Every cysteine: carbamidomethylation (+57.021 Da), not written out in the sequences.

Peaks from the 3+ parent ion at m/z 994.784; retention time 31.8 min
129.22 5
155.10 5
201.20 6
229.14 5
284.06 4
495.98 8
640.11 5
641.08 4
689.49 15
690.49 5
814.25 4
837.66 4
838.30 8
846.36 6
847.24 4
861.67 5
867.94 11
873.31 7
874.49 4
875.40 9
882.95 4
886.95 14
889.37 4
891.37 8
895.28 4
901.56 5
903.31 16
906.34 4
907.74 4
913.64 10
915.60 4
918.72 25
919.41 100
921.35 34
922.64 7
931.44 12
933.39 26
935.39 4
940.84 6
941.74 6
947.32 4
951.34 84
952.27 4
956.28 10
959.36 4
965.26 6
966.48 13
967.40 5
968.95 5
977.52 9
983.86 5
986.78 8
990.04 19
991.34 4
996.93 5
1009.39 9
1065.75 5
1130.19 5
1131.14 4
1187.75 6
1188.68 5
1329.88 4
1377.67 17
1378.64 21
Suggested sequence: VEPGPEDELHDQCVPWKKNACCSAR [0.90]
Elemental formula: C124H192N38O42S3 | Calculated mass: 2981.3218 Da | Matched intensity: 18% | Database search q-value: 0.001
Ions assigned:
y7 838.30
y11(2+) 689.49
y14(2+) 882.95
y17(2+) 1065.75
y19(2+) 1187.75
y23(3+) 918.72
a2 201.20
y15-18(2+) or b24-17(3+) 931.44
y8 or b9 966.48
y16(2+) or b17(2+) 1009.39
y11 or y23(2+) 1377.67

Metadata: The specimen is from Sus scrofa domesticus. Sample conditions: strain: Duroc; material: seminal plasma extracellular vesicles; method: nano-LC C18, Orbitrap Fusion Lumos, positive mode, data-dependent acquisition. Proteins were subjected to digestion with trypsin. Frag. method: HCD. Fragment masses are of low resolution, good to about 0.5 m/z.